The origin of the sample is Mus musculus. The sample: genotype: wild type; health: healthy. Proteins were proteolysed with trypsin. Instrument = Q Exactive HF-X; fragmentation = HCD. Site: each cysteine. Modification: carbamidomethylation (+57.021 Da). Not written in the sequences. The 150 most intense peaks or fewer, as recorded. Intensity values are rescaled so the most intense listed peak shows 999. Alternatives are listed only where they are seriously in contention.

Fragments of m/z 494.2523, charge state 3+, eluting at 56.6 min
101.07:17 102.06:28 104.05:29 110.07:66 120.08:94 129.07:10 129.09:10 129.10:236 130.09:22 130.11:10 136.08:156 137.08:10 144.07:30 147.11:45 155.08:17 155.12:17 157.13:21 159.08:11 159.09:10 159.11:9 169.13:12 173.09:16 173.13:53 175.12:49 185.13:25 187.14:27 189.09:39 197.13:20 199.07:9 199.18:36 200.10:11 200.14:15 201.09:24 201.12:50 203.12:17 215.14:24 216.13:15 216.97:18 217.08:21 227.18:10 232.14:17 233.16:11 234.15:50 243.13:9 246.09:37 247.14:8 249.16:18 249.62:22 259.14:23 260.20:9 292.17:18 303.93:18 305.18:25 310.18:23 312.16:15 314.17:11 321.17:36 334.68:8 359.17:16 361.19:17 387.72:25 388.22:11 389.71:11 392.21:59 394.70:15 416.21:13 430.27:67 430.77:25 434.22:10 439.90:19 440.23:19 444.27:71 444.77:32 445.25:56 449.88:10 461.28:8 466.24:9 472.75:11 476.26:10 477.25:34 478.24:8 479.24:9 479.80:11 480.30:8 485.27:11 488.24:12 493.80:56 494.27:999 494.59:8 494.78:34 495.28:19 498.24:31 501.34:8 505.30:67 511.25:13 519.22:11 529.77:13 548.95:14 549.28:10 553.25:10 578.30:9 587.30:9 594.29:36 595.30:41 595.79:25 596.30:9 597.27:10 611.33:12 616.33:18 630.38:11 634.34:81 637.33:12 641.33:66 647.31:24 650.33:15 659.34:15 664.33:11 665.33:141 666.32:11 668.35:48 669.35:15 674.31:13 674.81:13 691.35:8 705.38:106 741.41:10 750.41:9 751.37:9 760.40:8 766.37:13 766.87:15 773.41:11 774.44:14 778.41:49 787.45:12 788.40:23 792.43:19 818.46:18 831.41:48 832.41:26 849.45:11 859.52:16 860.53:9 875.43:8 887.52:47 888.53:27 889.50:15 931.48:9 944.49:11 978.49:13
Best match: YKMNLYGLHEGR 0.99
Modifications: none
Elemental formula: C66H101N19O18S
Theoretical neutral mass: 1479.7293 Da
Precursor mass error: +3.9 ppm
Explained intensity: 17%
Bond coverage: 11 of 11
Neutral mass: 1479.735 Da
Order not shown by the fragments: none
Labelled peaks: 136.08 (immonium Y); 110.07 (immonium H); 175.12 (y1); 668.35 (y6); 831.41 (y7); 595.30 (y10++); 498.24 (y4); 104.05 (immonium M); 102.06 (immonium E); 832.41 (y7 isotope); 595.79 (y10++ isotope); 249.62 (y4++); 440.23 (y11+++ isotope); 439.90 (y11+++); 292.17 (b2); 361.19 (y3); 232.14 (y2); 359.17 (int. MNL); 659.34 (y11++); 669.35 (y6 isotope); 650.33 (b5); 529.77 (y9++); 416.21 (y7++); 611.33 (y5); 488.24 (p-H2O+++); 472.75 (y8++); 944.49 (y8); 137.08 (immonium Y isotope); 596.30 (y10++ 2nd isotope); 334.68 (y6++)